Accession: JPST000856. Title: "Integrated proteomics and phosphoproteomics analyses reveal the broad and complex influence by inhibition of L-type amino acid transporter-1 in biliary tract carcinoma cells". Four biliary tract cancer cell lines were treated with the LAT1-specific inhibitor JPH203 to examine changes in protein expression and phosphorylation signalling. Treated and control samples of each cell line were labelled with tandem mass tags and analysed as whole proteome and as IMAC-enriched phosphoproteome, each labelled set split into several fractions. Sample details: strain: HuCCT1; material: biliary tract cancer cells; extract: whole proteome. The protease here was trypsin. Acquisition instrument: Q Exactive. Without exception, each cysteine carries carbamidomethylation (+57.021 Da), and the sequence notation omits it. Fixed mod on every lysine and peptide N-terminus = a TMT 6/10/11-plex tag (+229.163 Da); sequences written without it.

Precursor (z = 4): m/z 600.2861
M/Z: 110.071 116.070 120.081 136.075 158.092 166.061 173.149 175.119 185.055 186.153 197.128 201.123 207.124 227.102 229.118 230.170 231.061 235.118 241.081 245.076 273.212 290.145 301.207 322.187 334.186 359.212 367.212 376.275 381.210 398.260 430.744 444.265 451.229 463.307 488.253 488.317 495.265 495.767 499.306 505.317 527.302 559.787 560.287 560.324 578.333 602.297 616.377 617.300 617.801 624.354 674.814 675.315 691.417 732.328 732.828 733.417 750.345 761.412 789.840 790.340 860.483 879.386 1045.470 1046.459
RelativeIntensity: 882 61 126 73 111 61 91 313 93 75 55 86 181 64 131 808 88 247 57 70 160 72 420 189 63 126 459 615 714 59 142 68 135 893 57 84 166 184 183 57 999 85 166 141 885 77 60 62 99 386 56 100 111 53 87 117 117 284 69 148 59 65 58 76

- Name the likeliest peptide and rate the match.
  APEPHVEEDDDDELDSK (99%)

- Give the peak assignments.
  110.071 (immonium H), 201.123 (int(VE-CO)), 207.124 (int(PH-CO)), 227.102 (int(PE)), 229.118 (int(VE)), 230.170 (whole tag), 231.061 (int(DD)), 235.118 (int(PH)), 245.076 (int(ED)), 273.212 (a1), 301.207 (b1), 334.186 (int(PHV)), 376.275 (y1), 381.210 (b5^2+), 398.260 (b2), 430.744 (b6^2+), 463.307 (y2), 495.265 (b7^2+), 495.767 (b7^2+ 13C), 499.306 (a3), 527.302 (b3), 559.787 (b8^2+), 560.324 (y3-H2O), 578.333 (y3), 617.300 (b9^2+), 624.354 (b4), 674.814 (b10^2+), 691.417 (y4), 732.328 (b11^2+), 732.828 (b11^2+ 13C), 733.417 (a5), 761.412 (b5), 789.840 (b12^2+), 860.483 (b6), 879.386 (y13-NH3^2+)